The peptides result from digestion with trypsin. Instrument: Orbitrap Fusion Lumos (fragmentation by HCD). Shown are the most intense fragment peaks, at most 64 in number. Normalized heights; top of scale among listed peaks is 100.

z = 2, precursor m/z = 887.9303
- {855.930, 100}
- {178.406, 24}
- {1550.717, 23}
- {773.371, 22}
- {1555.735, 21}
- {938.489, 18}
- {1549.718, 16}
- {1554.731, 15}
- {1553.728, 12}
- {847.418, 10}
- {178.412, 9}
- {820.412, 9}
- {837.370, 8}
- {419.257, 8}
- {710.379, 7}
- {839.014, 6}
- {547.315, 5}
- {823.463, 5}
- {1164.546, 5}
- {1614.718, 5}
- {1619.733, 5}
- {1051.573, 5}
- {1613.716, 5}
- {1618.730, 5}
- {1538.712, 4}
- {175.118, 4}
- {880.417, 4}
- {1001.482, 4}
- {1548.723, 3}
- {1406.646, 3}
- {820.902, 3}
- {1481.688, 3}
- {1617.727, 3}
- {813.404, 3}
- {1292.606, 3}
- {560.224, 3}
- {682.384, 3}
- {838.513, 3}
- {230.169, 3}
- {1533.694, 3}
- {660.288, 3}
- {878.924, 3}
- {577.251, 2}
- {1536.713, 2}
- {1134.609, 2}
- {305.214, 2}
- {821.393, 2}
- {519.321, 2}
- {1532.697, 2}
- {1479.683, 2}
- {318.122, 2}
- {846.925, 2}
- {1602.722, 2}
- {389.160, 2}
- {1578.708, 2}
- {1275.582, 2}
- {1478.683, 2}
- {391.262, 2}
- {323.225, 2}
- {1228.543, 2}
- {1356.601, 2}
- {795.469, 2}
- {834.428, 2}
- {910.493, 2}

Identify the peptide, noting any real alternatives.
(tmtpro)-NQYIDLM(ox)NQC(cam)R - confident

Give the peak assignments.
175.12,y1
577.25,y4
837.37,y6
1228.54,y9
1356.60,y10
419.26,b1
547.32,b2
710.38,b3
823.46,b4
938.49,b5
1051.57,b6
318.12,y2-17
560.22,y4-17
660.29,y5-64
773.37,y6-64
1001.48,y8-64
1164.55,y9-64
1292.61,y10-64
1134.61,b7-64
391.26,a1
519.32,a2
682.38,a3
795.47,a4
910.49,a5
855.93,prec-64^2
878.92,prec-18^2
305.21,intact tag

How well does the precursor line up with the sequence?
Theory gives m/z 887.9304; the error is then -0.1 ppm.